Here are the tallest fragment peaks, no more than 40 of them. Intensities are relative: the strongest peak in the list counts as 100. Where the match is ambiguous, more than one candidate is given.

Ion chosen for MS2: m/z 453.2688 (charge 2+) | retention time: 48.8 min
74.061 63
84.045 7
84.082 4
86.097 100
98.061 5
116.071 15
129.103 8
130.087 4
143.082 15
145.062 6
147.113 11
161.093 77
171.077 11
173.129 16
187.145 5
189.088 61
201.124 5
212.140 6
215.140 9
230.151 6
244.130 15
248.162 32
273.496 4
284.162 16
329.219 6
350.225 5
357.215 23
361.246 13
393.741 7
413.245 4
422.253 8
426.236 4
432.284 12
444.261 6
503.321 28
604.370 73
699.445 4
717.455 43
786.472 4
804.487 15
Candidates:
  TSLTAAITK (very strong)
PTMs: none
Calculated mass: 904.5229 Da
Error: +0.1 ppm
Bond coverage: 8 of 8
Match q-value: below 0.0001
Precursor neutral mass: 904.523 Da
Residues whose order the peaks leave open: none
Peak annotations: 147.113 -> y1 +K; 248.162 -> y2 +T; 361.246 -> y3 +I; 432.284 -> y4 +A; 503.321 -> y5 +A; 604.370 -> y6 +T; 717.455 -> y7 +L; 804.487 -> y8 +S; 189.088 -> b2 +TS; 129.103 -> y1-18; 130.087 -> y1-17; 230.151 -> y2-18; 699.445 -> y7-18; 350.225 -> y7-18^2; 786.472 -> y8-18; 393.741 -> y8-18^2; 171.077 -> b2-18; 284.162 -> b3-18; 74.061 -> a1; 161.093 -> a2; 444.261 -> precursor-18^2; 143.082 -> int. AA; 173.129 -> int. SL-28; 187.145 -> int. LT-28; 201.124 -> int. SL; 215.140 -> int. LT; 244.130 -> int. TAA; 357.215 -> int. LTAA; 84.082 -> imm K-17; 86.097 -> imm L/I

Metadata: Protease: trypsin. The instrument in this experiment was Q Exactive.